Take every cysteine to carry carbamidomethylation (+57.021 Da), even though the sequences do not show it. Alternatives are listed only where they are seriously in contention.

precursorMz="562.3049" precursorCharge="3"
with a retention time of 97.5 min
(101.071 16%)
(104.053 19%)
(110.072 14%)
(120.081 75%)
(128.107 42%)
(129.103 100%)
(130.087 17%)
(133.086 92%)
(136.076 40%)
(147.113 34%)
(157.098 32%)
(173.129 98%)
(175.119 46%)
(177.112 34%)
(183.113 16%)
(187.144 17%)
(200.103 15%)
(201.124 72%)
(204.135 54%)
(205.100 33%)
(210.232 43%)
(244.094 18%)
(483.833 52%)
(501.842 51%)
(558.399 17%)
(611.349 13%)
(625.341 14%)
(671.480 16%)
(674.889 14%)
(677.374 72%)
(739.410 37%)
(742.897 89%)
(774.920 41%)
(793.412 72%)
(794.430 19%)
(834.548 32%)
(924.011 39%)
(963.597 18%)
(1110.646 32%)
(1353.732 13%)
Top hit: VTMNEFEYLKLLGK (99%)
Monoisotopic mass: 1683.8906 Da | Source protein: RAC-alpha serine/threonine-protein kinase (AKT1, P31749) | Residues: 145-158 | Taxon: Homo sapiens | Precursor neutral mass: 1683.893 Da
Assignments:
y1: 147.11
y2: 204.14
y5: 558.40
y6: 671.48
y7: 834.55
y8: 963.60
y9: 1110.65
y11: 1353.73
y11(2+): 677.37
y12(2+): 742.90
y13(2+): 793.41
b2: 201.12
y1-H2O: 129.10
y1-NH3: 130.09
y10-H2O(2+): 611.35
b2-H2O: 183.11
a2: 173.13
internal NE: 244.09
imm M: 104.05
imm F: 120.08
imm Y: 136.08

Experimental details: The sample was prepared from Homo sapiens. Conditions of this sample: material: cultured breast cancer cells. The digestion used trypsin. The experiment used HCD for fragmentation.